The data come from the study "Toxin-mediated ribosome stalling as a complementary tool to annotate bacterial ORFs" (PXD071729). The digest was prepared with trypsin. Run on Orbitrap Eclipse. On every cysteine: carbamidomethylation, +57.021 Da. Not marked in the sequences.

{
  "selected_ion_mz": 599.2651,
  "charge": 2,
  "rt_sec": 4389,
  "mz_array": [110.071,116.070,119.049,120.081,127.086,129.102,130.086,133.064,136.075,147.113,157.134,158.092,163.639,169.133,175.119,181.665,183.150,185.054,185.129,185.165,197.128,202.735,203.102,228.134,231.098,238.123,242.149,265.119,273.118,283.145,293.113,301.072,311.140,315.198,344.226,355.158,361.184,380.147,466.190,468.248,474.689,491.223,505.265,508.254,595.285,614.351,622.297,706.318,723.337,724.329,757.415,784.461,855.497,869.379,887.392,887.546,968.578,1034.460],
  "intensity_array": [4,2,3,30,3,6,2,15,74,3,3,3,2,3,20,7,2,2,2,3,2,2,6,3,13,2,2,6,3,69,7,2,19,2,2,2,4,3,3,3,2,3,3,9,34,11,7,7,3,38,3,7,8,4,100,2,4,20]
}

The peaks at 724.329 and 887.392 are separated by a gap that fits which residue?
Delta = 163.063; match: tyrosine (Y) (residue mass 163.063).

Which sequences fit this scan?
1) YFYESFADR (prob. 99%)

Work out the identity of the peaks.
Imm-F: 120.08
Imm-Y: 136.08
y1-17: 158.09
y1: 175.12
int YE-28: 265.12
y2-17: 273.12
a2: 283.15
int YE: 293.11
b2: 311.14
y3: 361.18
int YES: 380.15
y4-17: 491.22
y4: 508.25
y5: 595.29
y6-18: 706.32
y6: 724.33
y7-18: 869.38
y7: 887.39
y8: 1034.46
Another precursor seems to contribute: TELAGLPQEIK (2+), giving y1 147.11, b2 231.10, y5 614.35, y7 784.46, y8 855.50, y9 968.58